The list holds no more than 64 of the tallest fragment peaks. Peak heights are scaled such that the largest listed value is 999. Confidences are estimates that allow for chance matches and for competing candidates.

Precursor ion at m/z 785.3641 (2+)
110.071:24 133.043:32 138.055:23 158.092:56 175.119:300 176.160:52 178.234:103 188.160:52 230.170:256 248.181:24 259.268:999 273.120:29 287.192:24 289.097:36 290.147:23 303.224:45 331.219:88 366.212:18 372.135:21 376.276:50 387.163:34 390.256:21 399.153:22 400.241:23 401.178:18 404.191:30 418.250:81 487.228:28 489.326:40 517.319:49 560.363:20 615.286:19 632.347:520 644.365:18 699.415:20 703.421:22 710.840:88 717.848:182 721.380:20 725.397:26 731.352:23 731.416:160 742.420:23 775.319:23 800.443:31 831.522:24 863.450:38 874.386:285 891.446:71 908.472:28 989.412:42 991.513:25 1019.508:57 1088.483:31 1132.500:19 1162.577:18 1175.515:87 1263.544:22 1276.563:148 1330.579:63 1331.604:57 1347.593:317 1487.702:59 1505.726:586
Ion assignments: 133.04 (imm(C(cam))) | 158.09 (y1-NH3) | 175.12 (y1) | 230.17 (cleaved tag) | 273.12 (y2-NH3) | 290.15 (y2) | 303.22 (a1) | 331.22 (b1) | 387.16 (y3-NH3) | 390.26 (a2) | 400.24 (b2-H2O) | 404.19 (y3) | 418.25 (b2) | 487.23 (y4-CH4SO) | 489.33 (a3) | 517.32 (b3) | 615.29 (y5-CH4SO) | 632.35 (b4) | 703.42 (a5) | 731.42 (b5) | 775.32 (y6-CH4SO) | 863.45 (a6) | 874.39 (y7-CH4SO) | 891.45 (b6) | 989.41 (y8-CH4SO) | 991.51 (a7) | 1019.51 (b7) | 1088.48 (y9-CH4SO) | 1175.52 (y10-CH4SO) | 1331.60 (b10-CH4SO)
Leading candidate: (tmt)-TSVDVC(cam)QM(ox)NDR
Probability correct: 99%
Formula: C58[13C]4H105N18[15N]O24S2 | Monoisotopic mass: 1568.7126 Da | Precursor error: +0.7 ppm | Explained intensity: 45% | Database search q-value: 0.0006 | Organism: Bacillus subtilis | Order not shown by the fragments: none

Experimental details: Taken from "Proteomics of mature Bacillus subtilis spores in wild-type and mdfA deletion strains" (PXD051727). The sample under study is from Bacillus subtilis PY79. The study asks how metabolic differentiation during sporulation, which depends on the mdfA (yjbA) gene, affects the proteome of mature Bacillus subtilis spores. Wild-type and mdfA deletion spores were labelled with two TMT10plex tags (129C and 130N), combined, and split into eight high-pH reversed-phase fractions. Conditions of this sample: strain: PY79; material: mature spores; extract: high pH reversed-phase peptide fraction; fraction: 1. The enzyme used for digestion was trypsin. Acquisition instrument: Orbitrap Fusion.